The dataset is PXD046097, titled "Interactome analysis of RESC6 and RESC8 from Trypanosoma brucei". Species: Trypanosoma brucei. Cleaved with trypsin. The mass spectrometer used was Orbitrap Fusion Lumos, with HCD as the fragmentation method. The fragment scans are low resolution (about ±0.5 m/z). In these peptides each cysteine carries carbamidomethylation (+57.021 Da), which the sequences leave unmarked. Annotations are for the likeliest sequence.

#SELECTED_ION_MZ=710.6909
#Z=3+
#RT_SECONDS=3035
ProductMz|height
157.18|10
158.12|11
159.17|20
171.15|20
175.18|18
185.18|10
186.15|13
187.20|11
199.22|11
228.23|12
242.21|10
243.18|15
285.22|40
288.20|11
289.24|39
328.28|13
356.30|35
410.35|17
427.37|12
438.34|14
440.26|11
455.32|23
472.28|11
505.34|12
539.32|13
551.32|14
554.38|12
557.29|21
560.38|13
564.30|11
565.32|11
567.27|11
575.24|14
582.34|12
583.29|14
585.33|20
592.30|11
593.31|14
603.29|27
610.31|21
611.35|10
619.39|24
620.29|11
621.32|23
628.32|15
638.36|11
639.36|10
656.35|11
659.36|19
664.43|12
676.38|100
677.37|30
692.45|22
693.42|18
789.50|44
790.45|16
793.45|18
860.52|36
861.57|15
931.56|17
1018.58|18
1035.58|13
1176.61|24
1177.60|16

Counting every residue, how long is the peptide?
22 residues.

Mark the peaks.
y1 (175.18), y2 (289.24), y4 (505.34), y5 (619.39), y6 (676.38), y7 (789.50), y8 (860.52), y9 (931.56), y10 (1018.58), y11++ (560.38), y12 (1176.61), b2 (171.15), b3 (285.22), b4 (356.30), b5 (455.32), b6 (554.38), y1-H2O (157.18), y1-NH3 (158.12), y6-NH3 (659.36), b5-NH3 (438.34), a4 (328.28), a5 (427.37), y5 M+1 (620.29), y6 M+1 (677.37), y7 M+1 (790.45), y8 M+1 (861.57), y12 M+1 (1177.60)

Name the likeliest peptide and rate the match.
GLNAVVDDGIGTSAALGNTDNR, 99%

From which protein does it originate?
Uncharacterized protein (Tb10.61.2210, Q388F2), residues 300 to 321.

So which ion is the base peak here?
At m/z 676.38: y6, corresponding to the last 6 residues (GNTDNR), charge 1+.

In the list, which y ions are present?
y1, y2, y4, y5, y6, y7, y8, y9, y10, y11 and y12.